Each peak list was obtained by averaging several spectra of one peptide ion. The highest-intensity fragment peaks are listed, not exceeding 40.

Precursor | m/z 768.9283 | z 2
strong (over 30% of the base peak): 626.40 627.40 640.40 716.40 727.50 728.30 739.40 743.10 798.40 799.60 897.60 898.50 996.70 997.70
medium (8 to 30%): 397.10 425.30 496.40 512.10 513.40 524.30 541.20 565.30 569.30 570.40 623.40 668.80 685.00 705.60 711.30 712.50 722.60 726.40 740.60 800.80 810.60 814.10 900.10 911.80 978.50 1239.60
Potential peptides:
1. GLQELVVATGGSLHR	high
Modifications: none
Chemical formula: C66H113N21O21
Calculated monoisotopic mass: 1535.8420 Da
Intensity explained: 56%
Backbone bonds with an ion: 8 of 14
Order not shown by the fragments: G1-L5, L13-R15
Matched peaks: {"y3": 425.30, "y4": 512.10, "y5": 569.30, "y6": 626.40, "y7": 727.50, "y8": 798.40, "y9": 897.60, "y10": 996.70, "b5": 541.20, "b6": 640.40, "b7": 739.40, "b8": 810.60, "b9": 911.80, "y10-H2O": 978.50, "b5-NH3": 524.30, "b6-NH3": 623.40, "b7-NH3": 722.60, "a5": 513.40, "y6+i": 627.40, "b7+i": 740.60}

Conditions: The sample was prepared from Escherichia coli. The data were collected using CID fragmentation. Fragments were measured at unit resolution, so match them within 0.5 m/z.